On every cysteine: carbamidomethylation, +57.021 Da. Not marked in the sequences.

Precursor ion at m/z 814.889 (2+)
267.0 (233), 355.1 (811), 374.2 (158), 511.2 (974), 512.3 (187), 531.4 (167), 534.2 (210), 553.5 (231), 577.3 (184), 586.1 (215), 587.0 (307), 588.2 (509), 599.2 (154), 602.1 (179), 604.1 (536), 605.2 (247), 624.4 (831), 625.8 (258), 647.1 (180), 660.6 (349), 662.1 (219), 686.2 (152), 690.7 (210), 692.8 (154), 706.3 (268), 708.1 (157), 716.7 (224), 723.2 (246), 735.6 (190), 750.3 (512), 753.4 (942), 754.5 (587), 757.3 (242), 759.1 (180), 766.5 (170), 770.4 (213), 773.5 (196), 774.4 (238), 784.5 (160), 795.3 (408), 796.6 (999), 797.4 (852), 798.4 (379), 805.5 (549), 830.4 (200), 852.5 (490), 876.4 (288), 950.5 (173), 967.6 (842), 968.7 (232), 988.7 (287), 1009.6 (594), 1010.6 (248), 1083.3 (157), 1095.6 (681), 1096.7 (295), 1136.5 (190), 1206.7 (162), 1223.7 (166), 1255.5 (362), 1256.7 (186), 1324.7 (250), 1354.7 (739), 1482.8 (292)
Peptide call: GSCTQQDVELHVQK, confident
Mods: only the fixed ones | Elemental formula: C66H109N21O25S | Calculated monoisotopic mass: 1627.7624 Da | Matched intensity: 39% | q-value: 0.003 | Precursor neutral mass: 1627.763 Da | Stretches of unproven order: G1-C3
Fragment assignments: {"y_3": 374.2, "y_4": 511.2, "y_4 iso1": 512.3, "b_5": 534.2, "y_5": 624.4, "y_6": 753.4, "y_6 iso1": 754.5, "y_7": 852.5, "b_8": 876.4, "y_8": 967.6, "y_8 iso1": 968.7, "y_9": 1095.6, "y_9 iso1": 1096.7, "y_10": 1223.7, "b_11": 1255.5, "b_11 iso1": 1256.7, "y_11": 1324.7, "b_12": 1354.7, "b_13": 1482.8}

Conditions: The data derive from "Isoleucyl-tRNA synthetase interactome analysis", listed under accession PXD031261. The specimen is from Homo sapiens. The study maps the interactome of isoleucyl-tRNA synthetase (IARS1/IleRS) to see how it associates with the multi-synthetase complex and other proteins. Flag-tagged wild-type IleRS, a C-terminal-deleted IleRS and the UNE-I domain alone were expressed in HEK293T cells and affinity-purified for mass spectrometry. The sample: strain: HEK293T; material: cells; extract: anti-Flag affinity purification eluate, in-gel tryptic digest. enzyme=trypsin. Fragmentation by CID; spectra measured on Orbitrap Fusion Lumos. Fragment m/z values are accurate only to about 0.5.